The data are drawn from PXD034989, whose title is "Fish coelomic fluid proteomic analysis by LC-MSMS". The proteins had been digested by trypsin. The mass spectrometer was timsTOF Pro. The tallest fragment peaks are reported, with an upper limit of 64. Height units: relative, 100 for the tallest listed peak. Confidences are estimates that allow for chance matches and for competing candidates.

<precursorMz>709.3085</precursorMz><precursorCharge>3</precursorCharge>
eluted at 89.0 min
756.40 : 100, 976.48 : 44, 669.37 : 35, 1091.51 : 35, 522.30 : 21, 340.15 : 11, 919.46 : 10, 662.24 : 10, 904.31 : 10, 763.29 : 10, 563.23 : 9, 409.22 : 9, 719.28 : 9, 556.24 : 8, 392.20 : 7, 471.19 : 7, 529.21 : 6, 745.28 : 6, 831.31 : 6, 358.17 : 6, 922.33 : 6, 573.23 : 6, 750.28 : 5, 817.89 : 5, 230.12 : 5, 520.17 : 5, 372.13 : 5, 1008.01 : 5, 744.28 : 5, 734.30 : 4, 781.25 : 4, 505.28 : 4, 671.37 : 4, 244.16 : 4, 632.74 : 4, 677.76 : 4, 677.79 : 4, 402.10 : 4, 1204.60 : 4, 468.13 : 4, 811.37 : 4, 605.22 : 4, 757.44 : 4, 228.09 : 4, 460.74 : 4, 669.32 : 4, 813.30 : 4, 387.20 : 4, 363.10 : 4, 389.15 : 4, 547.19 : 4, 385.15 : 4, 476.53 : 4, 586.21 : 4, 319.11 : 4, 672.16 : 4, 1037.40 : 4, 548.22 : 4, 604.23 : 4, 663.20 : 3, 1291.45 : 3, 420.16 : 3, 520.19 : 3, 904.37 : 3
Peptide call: ELDMDGTC[+57.0215]LDGYSFIFSR
Assignment confidence: 0.99
Mods: carbamidomethylation on C8
Molecular formula: C92H136N22O32S2
Calculated mass: 2124.9132 Da
Bonds covered: 10 of 17
Marked peaks:
- 756.40: y6
- 976.48: y8
- 669.37: y5
- 1091.51: y9
- 522.30: y4
- 340.15: b3-H2O
- 919.46: y7
- 904.31: b8-H2O
- 409.22: y3
- 392.20: y3-NH3
- 471.19: b4-H2O
- 358.17: b3
- 922.33: b8
- 744.28: b7-H2O
- 505.28: y4-NH3
- 1204.60: y10
- 389.15: int(C[+57.0215]LD)
- 586.21: b5-H2O
- 319.11: int(GTC[+57.0215])
- 604.23: b5